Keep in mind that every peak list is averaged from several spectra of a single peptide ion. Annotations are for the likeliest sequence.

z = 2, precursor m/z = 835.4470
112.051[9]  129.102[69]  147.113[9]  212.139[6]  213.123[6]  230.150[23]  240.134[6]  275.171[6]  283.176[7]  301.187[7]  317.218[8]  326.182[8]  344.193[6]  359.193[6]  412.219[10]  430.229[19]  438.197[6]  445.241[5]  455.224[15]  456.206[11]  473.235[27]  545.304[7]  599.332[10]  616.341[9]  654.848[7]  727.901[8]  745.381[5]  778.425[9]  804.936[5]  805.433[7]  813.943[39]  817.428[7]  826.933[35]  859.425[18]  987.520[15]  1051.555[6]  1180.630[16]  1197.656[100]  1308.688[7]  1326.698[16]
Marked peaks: {"147.113": "y1 +K", "317.218": "y3 +GL", "545.304": "y5 +NN", "616.341": "y6 +A", "745.381": "y7 +E", "859.425": "y8 +N", "987.520": "y9 +K", "1197.656": "y11 +PI", "599.332": "y11(2+)", "1326.698": "y12 +E", "727.901": "y13(2+) +K", "344.193": "b3 +AT(carb)K", "473.235": "b4 +E", "129.102": "y1-H2O", "1180.630": "y11-NH3", "1308.688": "y12-H2O", "654.848": "y12-H2O(2+)", "326.182": "b3-H2O", "455.224": "b4-H2O", "456.206": "b4-NH3", "445.241": "a4", "826.933": "precursor-NH3(2+)"}
Ranked matches:
1) AT(carb)KEPIKNEANNGLK [0.99]
Modifications: carbamylation on T2; Chemical formula: C70H120N22O25; Monoisotopic mass: 1668.8795 Da; From protein: Peptidyl-prolyl cis-trans isomerase B (ppiB, P23869); Position in protein: 63-77; Protein's organism: Escherichia coli; Order not fixed by the main ion series: A1-T2, P5-I6, G13-L14

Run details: Material from Escherichia coli was analysed. The technique used to fragment the peptides was HCD.